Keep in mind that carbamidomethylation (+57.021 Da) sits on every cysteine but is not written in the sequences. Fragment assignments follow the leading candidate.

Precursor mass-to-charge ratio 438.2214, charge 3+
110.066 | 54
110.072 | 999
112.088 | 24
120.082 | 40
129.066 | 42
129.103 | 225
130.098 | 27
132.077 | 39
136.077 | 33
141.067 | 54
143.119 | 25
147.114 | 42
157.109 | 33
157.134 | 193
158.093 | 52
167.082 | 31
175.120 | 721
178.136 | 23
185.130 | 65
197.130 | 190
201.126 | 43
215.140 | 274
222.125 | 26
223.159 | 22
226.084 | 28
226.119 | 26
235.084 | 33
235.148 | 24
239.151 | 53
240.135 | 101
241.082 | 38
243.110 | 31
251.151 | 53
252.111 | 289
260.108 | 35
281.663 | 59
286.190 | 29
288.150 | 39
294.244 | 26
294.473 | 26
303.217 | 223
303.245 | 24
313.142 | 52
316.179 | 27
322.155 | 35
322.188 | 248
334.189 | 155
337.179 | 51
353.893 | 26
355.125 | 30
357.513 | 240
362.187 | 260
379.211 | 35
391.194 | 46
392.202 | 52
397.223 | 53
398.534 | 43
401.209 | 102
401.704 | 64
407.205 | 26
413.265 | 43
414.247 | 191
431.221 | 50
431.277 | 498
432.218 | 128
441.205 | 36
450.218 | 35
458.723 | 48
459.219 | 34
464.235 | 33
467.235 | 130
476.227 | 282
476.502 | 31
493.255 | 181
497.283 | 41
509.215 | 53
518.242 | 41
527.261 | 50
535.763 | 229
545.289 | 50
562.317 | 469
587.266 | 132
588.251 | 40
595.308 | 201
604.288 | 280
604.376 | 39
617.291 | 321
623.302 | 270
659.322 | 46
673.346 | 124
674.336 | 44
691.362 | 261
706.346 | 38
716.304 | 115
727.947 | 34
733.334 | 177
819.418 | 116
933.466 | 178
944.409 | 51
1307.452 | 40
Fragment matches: {"110.072": "H immonium", "112.088": "R-NH3 immonium", "157.109": "y_1-H2O", "158.093": "y_1-NH3", "175.120": "y_1", "215.140": "a_2", "223.159": "internal LH-CO", "243.110": "internal NQ", "251.151": "internal LH", "252.111": "internal HN", "260.108": "internal MQ", "281.663": "y_4²⁺", "286.190": "y_2-NH3", "303.217": "y_2", "337.179": "y_5-H2O²⁺", "357.513": "y_8³⁺", "362.187": "b_3-H2O", "401.209": "y_6-H2O²⁺", "401.704": "y_6-NH3²⁺", "413.265": "y_3-H2O", "414.247": "y_3-NH3", "431.277": "y_3", "432.218": "parent-H2O³⁺", "458.723": "y_7-NH3²⁺", "467.235": "y_7²⁺", "476.227": "b_4-H2O", "493.255": "internal LHNQ", "509.215": "internal HNQE", "535.763": "y_8²⁺", "545.289": "y_4-NH3", "562.317": "y_4", "604.288": "b_5-H2O", "673.346": "y_5-H2O", "674.336": "y_5-NH3", "691.362": "y_5", "733.334": "b_6-H2O", "819.418": "y_6", "933.466": "y_7"}
Best candidate: ELHNQEMQKR
Confidence: 0.99
Mass error: +5.3 ppm
Matched intensity: 63%
Protein match: Splicing factor, proline- and glutamine-rich (SFPQ, P23246)
Protein positions: 551-560
Residues whose order the peaks leave open: E1-L2

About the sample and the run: Species: Homo sapiens. Fragmentation by HCD.